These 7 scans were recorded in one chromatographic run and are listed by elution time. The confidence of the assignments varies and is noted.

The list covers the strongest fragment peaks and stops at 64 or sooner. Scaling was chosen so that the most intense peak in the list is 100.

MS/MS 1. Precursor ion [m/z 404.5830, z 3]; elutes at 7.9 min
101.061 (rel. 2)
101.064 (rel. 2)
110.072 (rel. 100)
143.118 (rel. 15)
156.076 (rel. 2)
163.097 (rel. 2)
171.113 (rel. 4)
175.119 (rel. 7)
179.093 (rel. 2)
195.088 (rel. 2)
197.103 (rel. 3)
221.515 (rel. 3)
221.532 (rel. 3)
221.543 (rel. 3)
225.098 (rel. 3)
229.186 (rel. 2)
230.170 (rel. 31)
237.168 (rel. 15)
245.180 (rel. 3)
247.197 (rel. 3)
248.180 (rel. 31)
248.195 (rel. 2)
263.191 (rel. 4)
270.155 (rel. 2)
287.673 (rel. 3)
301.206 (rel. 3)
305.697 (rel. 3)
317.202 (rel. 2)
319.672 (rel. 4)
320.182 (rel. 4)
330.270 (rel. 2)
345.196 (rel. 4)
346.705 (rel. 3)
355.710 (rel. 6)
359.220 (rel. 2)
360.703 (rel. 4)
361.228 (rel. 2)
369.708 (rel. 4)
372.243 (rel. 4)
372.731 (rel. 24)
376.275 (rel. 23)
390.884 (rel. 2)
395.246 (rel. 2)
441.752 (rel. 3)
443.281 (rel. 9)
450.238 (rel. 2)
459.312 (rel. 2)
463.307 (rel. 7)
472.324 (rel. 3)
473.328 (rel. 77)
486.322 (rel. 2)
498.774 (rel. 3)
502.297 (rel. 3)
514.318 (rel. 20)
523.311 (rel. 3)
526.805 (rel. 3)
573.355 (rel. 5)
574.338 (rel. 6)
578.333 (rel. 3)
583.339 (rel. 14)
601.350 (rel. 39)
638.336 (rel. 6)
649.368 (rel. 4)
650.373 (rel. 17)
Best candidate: [TMT6plex]-AAAASHPK[TMT6plex] selected as M+1
Chance of being right: 99%
Not ruled out: -
PTMs: a TMT 6/10/11-plex tag on the N-terminus and a TMT 6/10/11-plex tag on K8
Precursor neutral mass: 1210.727 Da (M+1 peak)
Fragment matches: 376.275: y1 +K[TMT6plex] | 473.328: y2 +P | 237.168: y2^2+ | 305.697: y3^2+ +H | 301.206: b1 +[TMT6plex]-A | 372.243: b2 +A | 443.281: b3 +A | 514.318: b4 +A | 601.350: b5 +S | 369.708: b6^2+ +H | 583.339: b5-18 | 360.703: b6-18^2+ | 486.322: a4 | 573.355: a5 | 197.103: int SH-28 | 225.098: int SH | 110.072: immonium H | 230.170: whole tag

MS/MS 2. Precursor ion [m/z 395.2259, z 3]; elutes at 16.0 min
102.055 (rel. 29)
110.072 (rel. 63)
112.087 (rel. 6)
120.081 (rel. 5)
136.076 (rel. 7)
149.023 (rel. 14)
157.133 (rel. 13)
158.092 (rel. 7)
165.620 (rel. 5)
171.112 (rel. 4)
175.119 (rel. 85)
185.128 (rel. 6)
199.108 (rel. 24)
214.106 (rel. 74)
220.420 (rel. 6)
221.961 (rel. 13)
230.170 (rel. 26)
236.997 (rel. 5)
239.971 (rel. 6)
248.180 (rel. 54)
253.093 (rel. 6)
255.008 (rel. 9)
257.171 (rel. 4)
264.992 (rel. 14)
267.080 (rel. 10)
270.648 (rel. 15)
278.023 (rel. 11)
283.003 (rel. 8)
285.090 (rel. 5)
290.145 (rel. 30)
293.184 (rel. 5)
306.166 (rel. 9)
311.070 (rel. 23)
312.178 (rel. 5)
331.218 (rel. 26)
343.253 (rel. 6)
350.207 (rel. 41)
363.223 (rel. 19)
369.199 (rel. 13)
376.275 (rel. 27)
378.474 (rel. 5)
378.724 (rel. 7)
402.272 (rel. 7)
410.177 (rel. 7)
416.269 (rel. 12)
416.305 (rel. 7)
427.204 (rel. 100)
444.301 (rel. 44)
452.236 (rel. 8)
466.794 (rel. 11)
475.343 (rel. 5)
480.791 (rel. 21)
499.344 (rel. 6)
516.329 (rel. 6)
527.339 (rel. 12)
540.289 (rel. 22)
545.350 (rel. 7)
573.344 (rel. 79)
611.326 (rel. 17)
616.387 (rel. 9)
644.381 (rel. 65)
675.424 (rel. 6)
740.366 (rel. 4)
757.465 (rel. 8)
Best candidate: [TMT6plex]-TLEAIHDR
Chance of being right: 99%
Not ruled out: -
PTMs: a TMT 6/10/11-plex tag on the N-terminus
Precursor mass error: -0.1 ppm
Precursor neutral mass: 1182.656 Da
Fragment matches: 175.119: y1 +R | 290.145: y2 +D | 427.204: y3 +H | 214.106: y3^2+ | 540.289: y4 +I | 270.648: y4^2+ | 611.326: y5 +A | 306.166: y5^2+ | 740.366: y6 +E | 331.218: b1 +[TMT6plex]-T | 444.301: b2 +L | 573.344: b3 +E | 644.381: b4 +A | 757.465: b5 +I | 158.092: y1-17 | 410.177: y3-17 | 416.305: a2 | 545.350: a3 | 616.387: a4 | 157.133: int AI-28 | 185.128: int AI | 253.093: int HD | 102.055: immonium E | 110.072: immonium H | 112.087: immonium R-17 | 230.170: whole tag

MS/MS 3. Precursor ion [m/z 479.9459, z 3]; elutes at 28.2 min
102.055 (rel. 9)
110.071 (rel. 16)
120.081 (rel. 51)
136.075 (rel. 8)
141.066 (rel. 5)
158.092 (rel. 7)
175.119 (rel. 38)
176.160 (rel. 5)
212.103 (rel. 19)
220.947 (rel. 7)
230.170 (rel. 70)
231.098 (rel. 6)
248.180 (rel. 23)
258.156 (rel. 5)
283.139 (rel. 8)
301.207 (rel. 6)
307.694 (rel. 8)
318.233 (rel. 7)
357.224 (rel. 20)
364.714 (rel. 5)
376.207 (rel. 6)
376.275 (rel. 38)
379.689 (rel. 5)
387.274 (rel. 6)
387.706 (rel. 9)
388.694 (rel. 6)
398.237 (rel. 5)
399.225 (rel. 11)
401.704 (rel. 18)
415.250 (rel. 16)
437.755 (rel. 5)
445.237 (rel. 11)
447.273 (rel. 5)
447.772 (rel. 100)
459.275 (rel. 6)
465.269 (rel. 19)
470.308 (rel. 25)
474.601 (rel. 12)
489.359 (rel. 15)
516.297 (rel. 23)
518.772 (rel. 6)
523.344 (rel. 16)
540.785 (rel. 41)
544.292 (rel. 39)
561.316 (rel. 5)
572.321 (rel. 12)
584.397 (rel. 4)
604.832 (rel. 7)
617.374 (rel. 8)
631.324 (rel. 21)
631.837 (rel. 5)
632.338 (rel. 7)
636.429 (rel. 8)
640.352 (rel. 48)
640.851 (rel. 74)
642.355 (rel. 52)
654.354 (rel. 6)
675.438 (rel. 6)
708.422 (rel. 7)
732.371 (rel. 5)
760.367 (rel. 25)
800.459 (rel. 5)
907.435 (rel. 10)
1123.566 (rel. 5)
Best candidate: no peptide assigned
Precursor neutral mass: 1436.816 Da

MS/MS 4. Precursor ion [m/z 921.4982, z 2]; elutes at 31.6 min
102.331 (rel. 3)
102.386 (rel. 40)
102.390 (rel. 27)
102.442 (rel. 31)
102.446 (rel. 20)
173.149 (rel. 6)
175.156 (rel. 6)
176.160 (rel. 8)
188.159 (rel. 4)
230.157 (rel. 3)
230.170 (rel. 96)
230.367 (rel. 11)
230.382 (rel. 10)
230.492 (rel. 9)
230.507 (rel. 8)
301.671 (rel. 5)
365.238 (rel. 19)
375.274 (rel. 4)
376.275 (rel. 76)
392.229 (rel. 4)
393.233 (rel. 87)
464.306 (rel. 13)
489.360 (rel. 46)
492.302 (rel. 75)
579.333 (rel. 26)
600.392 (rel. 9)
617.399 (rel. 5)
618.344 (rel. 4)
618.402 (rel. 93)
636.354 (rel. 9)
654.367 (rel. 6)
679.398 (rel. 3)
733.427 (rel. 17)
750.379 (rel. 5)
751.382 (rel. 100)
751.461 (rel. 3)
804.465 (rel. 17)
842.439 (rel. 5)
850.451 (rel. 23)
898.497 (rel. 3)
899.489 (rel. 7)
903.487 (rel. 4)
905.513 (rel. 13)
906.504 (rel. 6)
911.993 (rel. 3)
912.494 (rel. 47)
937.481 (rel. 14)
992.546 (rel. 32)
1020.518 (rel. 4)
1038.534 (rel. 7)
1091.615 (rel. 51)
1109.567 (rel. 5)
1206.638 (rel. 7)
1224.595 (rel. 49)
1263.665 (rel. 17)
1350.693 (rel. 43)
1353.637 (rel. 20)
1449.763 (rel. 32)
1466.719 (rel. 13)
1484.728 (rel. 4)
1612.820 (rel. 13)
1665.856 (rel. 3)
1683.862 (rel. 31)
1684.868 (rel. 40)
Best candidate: [TMT6plex]-YVSGDVSTADELK[TMT6plex]
Chance of being right: 99%
Not ruled out: -
PTMs: a TMT 6/10/11-plex tag on the N-terminus and a TMT 6/10/11-plex tag on K13
Precursor mass error: -0.3 ppm
Precursor neutral mass: 1840.982 Da
Fragment matches: 376.275: y1 +K[TMT6plex] | 489.360: y2 +L | 618.402: y3 +E | 733.427: y4 +D | 804.465: y5 +A | 905.513: y6 +T | 992.546: y7 +S | 1091.615: y8 +V | 1206.638: y9 +D | 1263.665: y10 +G | 1350.693: y11 +S | 1449.763: y12 +V | 393.233: b1 +[TMT6plex]-Y | 492.302: b2 +V | 579.333: b3 +S | 636.354: b4 +G | 751.382: b5 +D | 850.451: b6 +V | 937.481: b7 +S | 1038.534: b8 +T | 1109.567: b9 +A | 1224.595: b10 +D | 1353.637: b11 +E | 1466.719: b12 +L | 600.392: y3-18 | 618.344: b4-18 | 1020.518: b8-18 | 365.238: a1 | 464.306: a2 | 912.494: prec-18^2+ | 230.170: whole tag

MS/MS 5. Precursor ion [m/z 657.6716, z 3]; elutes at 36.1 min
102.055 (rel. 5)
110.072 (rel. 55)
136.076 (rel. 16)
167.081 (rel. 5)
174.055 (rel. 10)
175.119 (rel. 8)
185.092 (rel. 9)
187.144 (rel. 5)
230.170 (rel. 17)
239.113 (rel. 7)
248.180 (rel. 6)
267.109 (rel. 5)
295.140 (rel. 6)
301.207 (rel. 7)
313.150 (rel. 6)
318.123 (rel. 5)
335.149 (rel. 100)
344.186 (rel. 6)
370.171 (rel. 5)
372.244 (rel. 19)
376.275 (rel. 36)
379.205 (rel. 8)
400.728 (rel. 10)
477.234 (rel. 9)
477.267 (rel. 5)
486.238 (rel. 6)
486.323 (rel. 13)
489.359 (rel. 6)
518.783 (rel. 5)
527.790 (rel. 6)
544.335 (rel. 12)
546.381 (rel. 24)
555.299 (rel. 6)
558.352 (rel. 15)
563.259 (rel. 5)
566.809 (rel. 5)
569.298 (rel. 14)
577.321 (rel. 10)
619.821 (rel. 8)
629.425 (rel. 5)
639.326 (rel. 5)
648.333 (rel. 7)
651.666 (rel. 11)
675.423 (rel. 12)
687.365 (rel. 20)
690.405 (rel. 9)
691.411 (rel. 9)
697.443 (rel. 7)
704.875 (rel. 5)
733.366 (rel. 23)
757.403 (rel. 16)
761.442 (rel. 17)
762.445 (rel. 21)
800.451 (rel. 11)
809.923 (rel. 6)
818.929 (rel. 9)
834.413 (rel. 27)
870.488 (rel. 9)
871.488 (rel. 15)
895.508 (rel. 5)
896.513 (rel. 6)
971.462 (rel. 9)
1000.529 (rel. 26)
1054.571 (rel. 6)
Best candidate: [TMT6plex]-AAPW[Dioxidation]LAEHTGLLDC[Carbamidomethyl]R
Chance of being right: 90%
Not ruled out: -
PTMs: a TMT 6/10/11-plex tag on the N-terminus, dioxidation on W4 and carbamidomethylation on C14
Precursor mass error: +2.4 ppm
Precursor neutral mass: 1969.993 Da
Fragment matches: 175.119: y1 +R | 335.149: y2 +C[Carbamidomethyl] | 563.259: y4 +LD | 733.366: y6 +GL | 834.413: y7 +T | 486.238: y8^2+ +H | 301.207: b1 +[TMT6plex]-A | 372.244: b2 +A | 687.365: b4 +PW[Dioxidation] | 800.451: b5 +L | 871.488: b6 +A | 1000.529: b7 +E | 569.298: b8^2+ +H | 619.821: b9^2+ +T | 648.333: b10^2+ +G | 704.875: b11^2+ +L | 818.929: b13^2+ +LD | 318.123: y2-17 | 477.234: y8-18^2+ | 639.326: b10-18^2+ | 809.923: b13-18^2+ | 651.666: prec-18^3+ | 239.113: int HT | 267.109: int EH | 102.055: immonium E | 110.072: immonium H | 230.170: whole tag

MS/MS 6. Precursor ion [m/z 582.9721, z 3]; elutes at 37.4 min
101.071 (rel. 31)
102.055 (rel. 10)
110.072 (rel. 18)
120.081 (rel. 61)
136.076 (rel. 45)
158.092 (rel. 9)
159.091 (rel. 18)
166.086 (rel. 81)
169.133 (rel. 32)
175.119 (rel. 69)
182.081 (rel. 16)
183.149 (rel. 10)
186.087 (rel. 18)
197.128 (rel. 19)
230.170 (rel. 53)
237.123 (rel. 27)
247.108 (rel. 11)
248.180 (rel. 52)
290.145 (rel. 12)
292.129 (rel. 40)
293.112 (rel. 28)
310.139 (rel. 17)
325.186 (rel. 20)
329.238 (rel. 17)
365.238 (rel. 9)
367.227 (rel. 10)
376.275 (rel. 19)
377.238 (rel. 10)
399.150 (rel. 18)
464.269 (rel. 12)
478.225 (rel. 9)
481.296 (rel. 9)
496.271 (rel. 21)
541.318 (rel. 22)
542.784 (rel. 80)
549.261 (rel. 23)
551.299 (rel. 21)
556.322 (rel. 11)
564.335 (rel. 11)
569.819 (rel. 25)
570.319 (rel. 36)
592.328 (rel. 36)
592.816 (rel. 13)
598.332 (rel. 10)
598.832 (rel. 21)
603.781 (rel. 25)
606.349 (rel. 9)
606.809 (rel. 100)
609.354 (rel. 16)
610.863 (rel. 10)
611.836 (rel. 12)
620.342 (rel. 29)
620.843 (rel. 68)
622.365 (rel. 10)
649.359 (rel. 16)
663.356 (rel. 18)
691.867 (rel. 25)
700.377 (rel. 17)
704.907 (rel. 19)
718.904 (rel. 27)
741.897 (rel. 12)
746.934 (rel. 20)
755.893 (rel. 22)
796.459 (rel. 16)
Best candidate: [TMT6plex]-RYYTVGDQIGQAF
Chance of being right: 60%
Not ruled out: -
Precursor neutral mass: 1745.894 Da
Fragment matches: 166.086: y1 +F | 237.123: y2 +A | 542.784: b7^2+ | 606.809: b8^2+ +Q | 691.867: b10^2+ +IG | 755.893: b11^2+ +Q | 101.071: immonium Q | 120.081: immonium F | 136.076: immonium Y | 230.170: whole tag

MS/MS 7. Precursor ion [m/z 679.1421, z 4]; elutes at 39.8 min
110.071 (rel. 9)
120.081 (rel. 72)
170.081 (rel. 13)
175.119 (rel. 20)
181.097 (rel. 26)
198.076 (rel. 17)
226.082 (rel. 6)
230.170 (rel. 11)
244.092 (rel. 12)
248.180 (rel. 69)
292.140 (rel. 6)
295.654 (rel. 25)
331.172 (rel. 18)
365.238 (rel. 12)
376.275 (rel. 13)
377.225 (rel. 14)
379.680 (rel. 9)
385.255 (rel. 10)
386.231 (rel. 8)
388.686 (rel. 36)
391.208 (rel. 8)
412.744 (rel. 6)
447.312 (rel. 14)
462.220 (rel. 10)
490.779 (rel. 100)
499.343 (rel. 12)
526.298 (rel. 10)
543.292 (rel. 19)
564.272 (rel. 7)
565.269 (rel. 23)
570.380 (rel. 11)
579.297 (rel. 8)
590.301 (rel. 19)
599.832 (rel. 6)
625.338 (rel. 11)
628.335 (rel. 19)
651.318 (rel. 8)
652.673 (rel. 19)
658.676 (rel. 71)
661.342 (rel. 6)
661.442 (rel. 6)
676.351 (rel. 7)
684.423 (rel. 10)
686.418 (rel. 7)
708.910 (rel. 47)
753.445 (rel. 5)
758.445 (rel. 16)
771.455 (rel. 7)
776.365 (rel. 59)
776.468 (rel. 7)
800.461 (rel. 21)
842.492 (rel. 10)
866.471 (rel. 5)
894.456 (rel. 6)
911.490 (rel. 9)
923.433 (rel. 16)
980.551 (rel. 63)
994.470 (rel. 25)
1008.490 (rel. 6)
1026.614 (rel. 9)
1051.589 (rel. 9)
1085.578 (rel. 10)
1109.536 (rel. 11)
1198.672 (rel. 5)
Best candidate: [TMT6plex]-IGVANSANEIVPGHVHLDTIAK[TMT6plex]
Chance of being right: 99%
Not ruled out: -
PTMs: a TMT 6/10/11-plex tag on the N-terminus and a TMT 6/10/11-plex tag on K22
Precursor mass error: +2.4 ppm
Precursor neutral mass: 2712.539 Da
Fragment matches: 376.275: y1 +K[TMT6plex] | 447.312: y2 +A | 661.442: y4 +TI | 776.468: y5 +D | 1026.614: y7 +HL | 708.910: y11^2+ | 758.445: y12^2+ +V | 499.343: b3 +[TMT6plex]-IGV | 570.380: b4 +A | 684.423: b5 +N | 771.455: b6 +S | 842.492: b7 +A | 1085.578: b9 +NE | 1198.672: b10 +I | 753.445: b6-18 | 110.071: immonium H | 230.170: whole tag

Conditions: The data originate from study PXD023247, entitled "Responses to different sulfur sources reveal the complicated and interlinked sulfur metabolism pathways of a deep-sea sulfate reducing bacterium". The sample was prepared from Oceanidesulfovibrio marinus. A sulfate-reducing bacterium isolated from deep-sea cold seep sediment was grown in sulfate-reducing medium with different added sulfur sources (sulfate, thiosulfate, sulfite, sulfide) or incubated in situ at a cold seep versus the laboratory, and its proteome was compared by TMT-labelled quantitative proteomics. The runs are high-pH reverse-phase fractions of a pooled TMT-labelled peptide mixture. Sample conditions: run type: fraction series; strain: CS1; material: cells. The digestion used trypsin. The measurements used Q Exactive Plus as the mass spectrometer and HCD for fragmentation.